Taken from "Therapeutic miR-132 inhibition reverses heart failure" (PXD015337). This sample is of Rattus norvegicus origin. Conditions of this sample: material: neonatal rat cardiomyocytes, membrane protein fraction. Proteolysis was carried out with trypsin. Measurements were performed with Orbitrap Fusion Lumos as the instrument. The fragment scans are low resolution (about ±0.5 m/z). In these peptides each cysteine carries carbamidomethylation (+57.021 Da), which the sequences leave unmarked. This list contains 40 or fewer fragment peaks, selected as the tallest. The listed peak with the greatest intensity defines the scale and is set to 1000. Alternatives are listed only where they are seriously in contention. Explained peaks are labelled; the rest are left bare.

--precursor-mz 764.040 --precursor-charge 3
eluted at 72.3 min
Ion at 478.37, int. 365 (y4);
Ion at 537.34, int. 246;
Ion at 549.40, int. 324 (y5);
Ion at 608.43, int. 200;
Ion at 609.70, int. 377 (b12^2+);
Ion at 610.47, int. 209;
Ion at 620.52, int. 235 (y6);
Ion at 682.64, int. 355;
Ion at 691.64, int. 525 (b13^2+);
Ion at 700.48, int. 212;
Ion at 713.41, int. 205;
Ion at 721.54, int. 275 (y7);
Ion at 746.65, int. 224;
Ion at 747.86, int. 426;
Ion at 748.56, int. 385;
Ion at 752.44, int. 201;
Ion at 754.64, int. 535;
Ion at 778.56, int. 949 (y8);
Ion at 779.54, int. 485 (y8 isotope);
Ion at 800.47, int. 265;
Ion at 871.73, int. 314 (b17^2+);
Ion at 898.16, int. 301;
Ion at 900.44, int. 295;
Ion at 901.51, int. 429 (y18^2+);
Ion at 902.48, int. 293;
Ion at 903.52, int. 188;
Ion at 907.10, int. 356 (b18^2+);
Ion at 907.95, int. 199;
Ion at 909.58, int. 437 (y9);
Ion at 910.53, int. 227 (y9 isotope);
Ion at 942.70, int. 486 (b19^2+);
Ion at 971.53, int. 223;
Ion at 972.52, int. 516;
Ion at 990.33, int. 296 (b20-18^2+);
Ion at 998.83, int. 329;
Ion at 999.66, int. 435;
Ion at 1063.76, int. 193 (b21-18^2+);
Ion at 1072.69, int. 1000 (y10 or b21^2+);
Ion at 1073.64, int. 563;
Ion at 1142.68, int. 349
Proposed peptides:
- THSYGTAAIGCVYMGTAAALFK (99%)
Modifications: only the fixed ones; Calculated monoisotopic mass: 2289.0922 Da; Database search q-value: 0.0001; From protein: NADH dehydrogenase [ubiquinone] 1 alpha subcomplex subunit 11 (Ndufa11, Q80W89); Order taken from the database: T1-Y4, G5-V12, L20-K22